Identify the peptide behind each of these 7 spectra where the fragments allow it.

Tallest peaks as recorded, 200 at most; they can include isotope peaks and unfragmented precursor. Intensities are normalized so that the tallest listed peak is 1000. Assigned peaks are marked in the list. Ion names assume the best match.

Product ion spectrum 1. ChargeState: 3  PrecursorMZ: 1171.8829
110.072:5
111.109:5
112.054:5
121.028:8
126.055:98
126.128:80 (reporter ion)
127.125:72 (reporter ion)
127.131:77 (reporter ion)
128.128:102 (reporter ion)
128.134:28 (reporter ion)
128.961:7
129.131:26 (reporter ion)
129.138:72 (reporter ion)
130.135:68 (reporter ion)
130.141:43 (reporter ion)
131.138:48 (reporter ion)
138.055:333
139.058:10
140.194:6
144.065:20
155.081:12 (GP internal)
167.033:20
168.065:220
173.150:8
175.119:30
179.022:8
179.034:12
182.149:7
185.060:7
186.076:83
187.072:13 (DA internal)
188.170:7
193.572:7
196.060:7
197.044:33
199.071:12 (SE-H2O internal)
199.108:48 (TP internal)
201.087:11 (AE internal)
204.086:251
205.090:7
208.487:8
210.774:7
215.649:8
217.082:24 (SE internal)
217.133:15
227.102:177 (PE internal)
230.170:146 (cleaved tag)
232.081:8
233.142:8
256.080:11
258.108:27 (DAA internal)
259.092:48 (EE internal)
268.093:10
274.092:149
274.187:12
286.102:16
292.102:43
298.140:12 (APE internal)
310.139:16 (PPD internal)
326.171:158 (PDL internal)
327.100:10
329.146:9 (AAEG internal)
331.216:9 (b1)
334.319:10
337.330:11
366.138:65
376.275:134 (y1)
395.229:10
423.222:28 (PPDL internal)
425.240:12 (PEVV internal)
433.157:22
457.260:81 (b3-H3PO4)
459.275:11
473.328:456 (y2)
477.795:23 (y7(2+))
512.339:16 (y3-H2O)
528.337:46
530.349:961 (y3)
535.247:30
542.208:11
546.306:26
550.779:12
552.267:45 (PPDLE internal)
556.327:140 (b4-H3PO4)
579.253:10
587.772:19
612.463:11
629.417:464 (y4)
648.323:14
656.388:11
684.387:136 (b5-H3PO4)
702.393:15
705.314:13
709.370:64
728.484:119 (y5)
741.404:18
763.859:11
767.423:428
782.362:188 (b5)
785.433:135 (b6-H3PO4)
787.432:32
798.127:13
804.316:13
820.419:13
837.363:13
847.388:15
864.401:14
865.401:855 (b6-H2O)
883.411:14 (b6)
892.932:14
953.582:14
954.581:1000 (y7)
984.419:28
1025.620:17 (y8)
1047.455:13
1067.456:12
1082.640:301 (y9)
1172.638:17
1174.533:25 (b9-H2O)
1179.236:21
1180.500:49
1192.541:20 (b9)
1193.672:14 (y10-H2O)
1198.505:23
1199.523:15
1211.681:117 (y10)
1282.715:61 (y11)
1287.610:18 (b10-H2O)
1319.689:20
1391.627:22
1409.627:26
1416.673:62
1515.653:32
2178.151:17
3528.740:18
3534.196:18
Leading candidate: [TMT6plex]-TGS[Phospho]VQTPPDLES[Phospho]SEEVDAAEGAPEVVGPK[TMT6plex] 0.30; [TMT6plex]-TGS[Phospho]VQTPPDLESS[Phospho]EEVDAAEGAPEVVGPK[TMT6plex] 0.25; [TMT6plex]-TGS[Phospho]VQT[Phospho]PPDLESSEEVDAAEGAPEVVGPK[TMT6plex] 0.25; [TMT6plex]-T[Phospho]GSVQTPPDLES[Phospho]SEEVDAAEGAPEVVGPK[TMT6plex] 0.05
These differ only in where the modification sits.
Protein's organism: Homo sapiens
Measured neutral mass: 3512.627 Da

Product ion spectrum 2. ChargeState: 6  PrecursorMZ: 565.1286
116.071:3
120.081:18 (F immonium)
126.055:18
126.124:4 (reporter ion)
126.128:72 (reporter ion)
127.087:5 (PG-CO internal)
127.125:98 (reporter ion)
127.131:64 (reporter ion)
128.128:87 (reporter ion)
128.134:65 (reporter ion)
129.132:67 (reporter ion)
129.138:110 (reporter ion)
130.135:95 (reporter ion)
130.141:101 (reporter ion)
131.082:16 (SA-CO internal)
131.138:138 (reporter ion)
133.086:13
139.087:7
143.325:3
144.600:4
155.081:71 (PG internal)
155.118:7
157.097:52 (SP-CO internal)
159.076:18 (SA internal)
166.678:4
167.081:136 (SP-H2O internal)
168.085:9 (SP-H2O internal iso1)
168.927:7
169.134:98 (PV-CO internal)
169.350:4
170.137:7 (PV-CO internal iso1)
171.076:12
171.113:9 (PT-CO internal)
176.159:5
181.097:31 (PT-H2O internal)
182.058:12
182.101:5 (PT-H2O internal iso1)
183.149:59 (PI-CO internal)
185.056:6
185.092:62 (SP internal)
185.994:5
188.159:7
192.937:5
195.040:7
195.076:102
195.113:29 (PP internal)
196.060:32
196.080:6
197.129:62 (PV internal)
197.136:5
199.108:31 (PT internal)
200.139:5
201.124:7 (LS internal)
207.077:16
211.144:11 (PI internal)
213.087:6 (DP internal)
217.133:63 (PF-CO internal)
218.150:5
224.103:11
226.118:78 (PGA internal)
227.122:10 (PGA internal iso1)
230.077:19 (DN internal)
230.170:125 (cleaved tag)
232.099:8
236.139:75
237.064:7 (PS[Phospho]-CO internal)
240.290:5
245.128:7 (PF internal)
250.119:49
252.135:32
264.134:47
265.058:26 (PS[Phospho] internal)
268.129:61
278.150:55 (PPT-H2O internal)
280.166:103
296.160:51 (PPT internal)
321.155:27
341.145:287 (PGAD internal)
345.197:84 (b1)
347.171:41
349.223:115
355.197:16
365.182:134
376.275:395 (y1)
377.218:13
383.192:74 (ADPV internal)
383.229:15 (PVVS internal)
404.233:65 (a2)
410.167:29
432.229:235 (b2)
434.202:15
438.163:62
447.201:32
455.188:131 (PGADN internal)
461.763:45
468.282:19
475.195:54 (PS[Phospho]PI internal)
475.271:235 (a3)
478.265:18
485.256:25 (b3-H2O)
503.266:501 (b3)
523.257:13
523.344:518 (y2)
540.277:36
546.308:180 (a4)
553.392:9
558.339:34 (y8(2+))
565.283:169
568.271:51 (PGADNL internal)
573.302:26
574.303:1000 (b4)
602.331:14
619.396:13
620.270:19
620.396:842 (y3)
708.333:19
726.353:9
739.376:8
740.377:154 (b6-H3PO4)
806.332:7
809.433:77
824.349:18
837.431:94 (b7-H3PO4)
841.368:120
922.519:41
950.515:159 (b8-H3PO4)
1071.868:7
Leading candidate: [TMT6plex]-DSAAPS[Phospho]PIPGADNLSADPVVSPPTSIPFK[TMT6plex] 0.90
Precursor mass error: +0.6 ppm
Backbone bonds with an ion: 8 of 28
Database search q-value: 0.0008
Protein's organism: Homo sapiens
Measured neutral mass: 3384.728 Da

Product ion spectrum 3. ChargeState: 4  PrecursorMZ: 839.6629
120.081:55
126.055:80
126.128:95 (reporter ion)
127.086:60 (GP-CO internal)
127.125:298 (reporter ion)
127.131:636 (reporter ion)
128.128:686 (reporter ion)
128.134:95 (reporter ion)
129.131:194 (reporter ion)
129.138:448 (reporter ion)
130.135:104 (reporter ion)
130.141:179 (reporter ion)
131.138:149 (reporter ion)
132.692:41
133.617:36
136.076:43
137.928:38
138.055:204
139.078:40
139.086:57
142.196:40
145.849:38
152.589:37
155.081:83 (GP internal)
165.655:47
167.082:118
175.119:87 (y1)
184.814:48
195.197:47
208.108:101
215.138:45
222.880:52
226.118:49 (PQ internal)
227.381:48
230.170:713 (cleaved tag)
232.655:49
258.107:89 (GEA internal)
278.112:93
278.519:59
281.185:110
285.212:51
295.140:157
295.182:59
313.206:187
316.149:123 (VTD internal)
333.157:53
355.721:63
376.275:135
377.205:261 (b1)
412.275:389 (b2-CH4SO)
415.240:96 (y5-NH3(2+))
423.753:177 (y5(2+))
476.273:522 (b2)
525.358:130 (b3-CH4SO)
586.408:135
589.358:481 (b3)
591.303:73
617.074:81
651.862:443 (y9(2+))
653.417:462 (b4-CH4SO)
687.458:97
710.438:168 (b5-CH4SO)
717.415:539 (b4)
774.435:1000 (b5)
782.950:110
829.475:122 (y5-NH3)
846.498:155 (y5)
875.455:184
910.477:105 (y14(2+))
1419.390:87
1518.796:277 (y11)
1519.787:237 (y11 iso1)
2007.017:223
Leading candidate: [TMT6plex]-M[Oxidation]VIQGPSS[Phospho]PQGEAMVTDVLEDQK[TMT6plex]EGR 0.75; [TMT6plex]-M[Oxidation]VIQGPS[Phospho]SPQGEAMVTDVLEDQK[TMT6plex]EGR 0.15
These differ only in where the modification sits.
Protein's organism: Homo sapiens
Measured neutral mass: 3354.622 Da

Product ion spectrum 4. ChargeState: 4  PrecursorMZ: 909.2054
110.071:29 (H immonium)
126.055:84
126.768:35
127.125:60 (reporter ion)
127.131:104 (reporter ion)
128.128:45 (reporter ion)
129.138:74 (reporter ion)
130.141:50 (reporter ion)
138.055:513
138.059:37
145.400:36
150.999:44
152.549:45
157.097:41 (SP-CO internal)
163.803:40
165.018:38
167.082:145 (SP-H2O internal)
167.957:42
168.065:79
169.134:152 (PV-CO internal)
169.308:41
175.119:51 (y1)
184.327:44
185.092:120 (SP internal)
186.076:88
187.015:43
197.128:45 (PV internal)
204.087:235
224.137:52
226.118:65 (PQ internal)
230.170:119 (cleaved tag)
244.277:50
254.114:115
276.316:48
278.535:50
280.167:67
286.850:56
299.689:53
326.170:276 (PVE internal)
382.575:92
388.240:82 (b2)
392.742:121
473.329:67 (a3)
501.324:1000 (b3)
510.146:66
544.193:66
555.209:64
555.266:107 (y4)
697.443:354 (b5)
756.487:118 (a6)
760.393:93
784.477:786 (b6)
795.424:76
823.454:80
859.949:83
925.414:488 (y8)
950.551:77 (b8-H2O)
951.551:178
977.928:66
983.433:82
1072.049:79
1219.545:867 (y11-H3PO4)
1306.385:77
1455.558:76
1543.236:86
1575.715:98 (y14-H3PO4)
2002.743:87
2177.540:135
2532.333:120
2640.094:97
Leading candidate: [TMT6plex]-SALPVSPSISSAPVPVEIENLPQS[Phospho]PGTDQHDR 0.90
Precursor mass error: -0.0 ppm
Backbone bonds with an ion: 7 of 31
Protein's organism: Homo sapiens
Measured neutral mass: 3632.792 Da

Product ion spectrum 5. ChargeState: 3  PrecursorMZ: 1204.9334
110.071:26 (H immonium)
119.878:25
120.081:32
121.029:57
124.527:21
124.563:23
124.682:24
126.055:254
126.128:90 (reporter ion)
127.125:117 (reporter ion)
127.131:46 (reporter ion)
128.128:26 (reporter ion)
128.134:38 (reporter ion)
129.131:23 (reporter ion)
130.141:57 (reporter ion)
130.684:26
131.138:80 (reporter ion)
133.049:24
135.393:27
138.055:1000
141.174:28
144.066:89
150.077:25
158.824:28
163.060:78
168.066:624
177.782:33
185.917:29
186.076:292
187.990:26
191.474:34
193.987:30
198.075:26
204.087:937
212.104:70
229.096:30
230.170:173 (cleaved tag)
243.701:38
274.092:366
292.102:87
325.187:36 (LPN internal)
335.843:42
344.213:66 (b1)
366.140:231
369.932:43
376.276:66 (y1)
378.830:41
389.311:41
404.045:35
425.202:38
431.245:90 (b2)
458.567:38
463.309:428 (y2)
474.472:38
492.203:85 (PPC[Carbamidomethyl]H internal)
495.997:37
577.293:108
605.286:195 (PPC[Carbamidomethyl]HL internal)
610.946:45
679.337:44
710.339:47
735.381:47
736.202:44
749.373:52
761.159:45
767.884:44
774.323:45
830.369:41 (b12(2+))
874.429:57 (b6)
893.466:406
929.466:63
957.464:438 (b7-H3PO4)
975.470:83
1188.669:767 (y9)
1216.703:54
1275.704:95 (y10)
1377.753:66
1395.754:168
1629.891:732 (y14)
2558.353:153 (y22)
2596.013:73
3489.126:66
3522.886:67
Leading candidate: [TMT6plex]-NSPM[Oxidation]AQT[Phospho]PPC[Carbamidomethyl]HLPNIPGVTSPGTLIEDSK[TMT6plex] 0.90
Precursor mass error: +0.4 ppm
Backbone bonds with an ion: 10 of 28
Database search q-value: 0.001
Protein's organism: Homo sapiens
Measured neutral mass: 3611.778 Da

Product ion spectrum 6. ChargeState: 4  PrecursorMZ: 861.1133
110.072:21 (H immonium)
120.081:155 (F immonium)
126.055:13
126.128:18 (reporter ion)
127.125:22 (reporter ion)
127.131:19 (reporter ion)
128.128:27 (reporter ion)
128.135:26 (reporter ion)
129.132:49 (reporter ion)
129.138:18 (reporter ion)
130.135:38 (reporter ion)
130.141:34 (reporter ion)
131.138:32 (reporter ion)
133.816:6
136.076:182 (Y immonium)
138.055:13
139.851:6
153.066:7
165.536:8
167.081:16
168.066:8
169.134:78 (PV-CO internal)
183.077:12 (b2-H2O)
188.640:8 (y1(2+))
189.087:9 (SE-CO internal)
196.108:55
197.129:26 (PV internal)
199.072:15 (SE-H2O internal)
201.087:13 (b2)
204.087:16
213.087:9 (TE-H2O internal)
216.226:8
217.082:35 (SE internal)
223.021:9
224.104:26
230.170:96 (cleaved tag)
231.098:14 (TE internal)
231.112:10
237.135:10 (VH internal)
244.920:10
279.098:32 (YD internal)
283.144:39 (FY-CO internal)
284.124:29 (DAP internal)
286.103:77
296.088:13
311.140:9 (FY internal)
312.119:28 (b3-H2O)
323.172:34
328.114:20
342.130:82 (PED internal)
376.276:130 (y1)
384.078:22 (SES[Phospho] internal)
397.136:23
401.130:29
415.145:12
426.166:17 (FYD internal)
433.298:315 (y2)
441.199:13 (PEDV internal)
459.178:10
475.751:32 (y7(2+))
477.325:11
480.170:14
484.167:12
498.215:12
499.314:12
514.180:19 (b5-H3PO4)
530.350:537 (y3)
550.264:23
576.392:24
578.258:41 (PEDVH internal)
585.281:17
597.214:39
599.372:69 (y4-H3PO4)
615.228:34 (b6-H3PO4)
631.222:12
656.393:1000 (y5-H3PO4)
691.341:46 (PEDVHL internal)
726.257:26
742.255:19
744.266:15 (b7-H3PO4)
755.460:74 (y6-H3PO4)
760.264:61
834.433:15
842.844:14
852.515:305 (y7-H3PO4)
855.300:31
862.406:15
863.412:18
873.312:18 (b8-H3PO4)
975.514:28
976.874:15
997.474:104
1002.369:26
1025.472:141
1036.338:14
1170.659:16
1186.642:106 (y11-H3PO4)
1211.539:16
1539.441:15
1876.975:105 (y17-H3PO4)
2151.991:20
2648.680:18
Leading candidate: [Acetyl]-ASES[Phospho]DTEEFYDAPEDVHLGGGYPVGS[Phospho]PGK[TMT6plex] 0.55; [Acetyl]-ASESDT[Phospho]EEFYDAPEDVHLGGGYPVGS[Phospho]PGK[TMT6plex] 0.25; [Acetyl]-AS[Phospho]ESDTEEFYDAPEDVHLGGGYPVGS[Phospho]PGK[TMT6plex] 0.10; [Acetyl]-ASESDTEEFY[Phospho]DAPEDVHLGGGYPVGS[Phospho]PGK[TMT6plex] 0.05
These differ only in where the modification sits.
Protein's organism: Homo sapiens
Measured neutral mass: 3440.424 Da

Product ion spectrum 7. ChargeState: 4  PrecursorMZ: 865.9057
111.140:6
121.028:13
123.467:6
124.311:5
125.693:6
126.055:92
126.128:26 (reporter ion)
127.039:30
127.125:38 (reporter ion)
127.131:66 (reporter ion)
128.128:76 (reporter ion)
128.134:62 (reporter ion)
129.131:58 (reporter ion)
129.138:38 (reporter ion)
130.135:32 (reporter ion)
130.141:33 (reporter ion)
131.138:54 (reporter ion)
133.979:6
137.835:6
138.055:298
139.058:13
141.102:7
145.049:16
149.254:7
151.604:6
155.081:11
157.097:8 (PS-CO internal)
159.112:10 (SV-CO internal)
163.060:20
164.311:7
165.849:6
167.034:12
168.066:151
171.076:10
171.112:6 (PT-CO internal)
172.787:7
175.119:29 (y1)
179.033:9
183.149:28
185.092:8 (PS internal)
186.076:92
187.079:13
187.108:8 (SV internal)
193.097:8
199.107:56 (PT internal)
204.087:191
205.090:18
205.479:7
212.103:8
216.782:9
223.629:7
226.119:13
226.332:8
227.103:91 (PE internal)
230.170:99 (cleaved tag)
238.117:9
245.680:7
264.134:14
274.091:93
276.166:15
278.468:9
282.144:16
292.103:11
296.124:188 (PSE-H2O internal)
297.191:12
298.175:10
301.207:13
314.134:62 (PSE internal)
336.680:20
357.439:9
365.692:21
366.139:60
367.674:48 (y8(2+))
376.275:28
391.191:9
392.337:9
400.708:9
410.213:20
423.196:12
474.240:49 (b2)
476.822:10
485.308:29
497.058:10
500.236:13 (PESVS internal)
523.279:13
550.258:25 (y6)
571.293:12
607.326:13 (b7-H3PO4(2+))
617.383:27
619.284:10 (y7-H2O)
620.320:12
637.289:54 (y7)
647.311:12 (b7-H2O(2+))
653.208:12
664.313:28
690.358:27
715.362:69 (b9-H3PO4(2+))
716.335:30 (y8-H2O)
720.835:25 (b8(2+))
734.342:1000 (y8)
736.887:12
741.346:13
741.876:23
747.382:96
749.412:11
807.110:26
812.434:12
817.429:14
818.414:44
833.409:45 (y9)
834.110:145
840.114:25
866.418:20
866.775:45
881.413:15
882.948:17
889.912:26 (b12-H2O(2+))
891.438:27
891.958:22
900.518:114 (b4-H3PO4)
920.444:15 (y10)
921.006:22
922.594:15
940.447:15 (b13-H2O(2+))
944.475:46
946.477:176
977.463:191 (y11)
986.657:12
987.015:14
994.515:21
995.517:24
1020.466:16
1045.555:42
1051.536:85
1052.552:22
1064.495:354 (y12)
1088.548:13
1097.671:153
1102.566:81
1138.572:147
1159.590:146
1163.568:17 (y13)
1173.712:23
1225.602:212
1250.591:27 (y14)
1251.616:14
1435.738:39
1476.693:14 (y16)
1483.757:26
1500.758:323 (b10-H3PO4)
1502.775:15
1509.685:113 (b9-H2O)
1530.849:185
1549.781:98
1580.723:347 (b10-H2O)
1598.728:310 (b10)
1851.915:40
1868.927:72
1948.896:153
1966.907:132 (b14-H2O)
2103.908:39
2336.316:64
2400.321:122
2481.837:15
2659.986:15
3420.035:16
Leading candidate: [TMT6plex]-EDK[TMT6plex]S[Phospho]PSEESAPTTSPESVSGSVPSSGSSGR 0.85; [TMT6plex]-EDK[TMT6plex]SPS[Phospho]EESAPTTSPESVSGSVPSSGSSGR 0.10
These differ only in where the modification sits.
Precursor mass error: +0.1 ppm
Backbone bonds with an ion: 14 of 29
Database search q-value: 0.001
Protein's organism: Homo sapiens
Measured neutral mass: 3459.594 Da

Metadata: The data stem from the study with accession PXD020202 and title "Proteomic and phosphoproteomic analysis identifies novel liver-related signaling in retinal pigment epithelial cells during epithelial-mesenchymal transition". organism=Homo sapiens. Proteins were subjected to digestion with trypsin. Spectra from Q Exactive. Processing: isotope clusters collapsed and converted to charge 1; other peaks left as measured.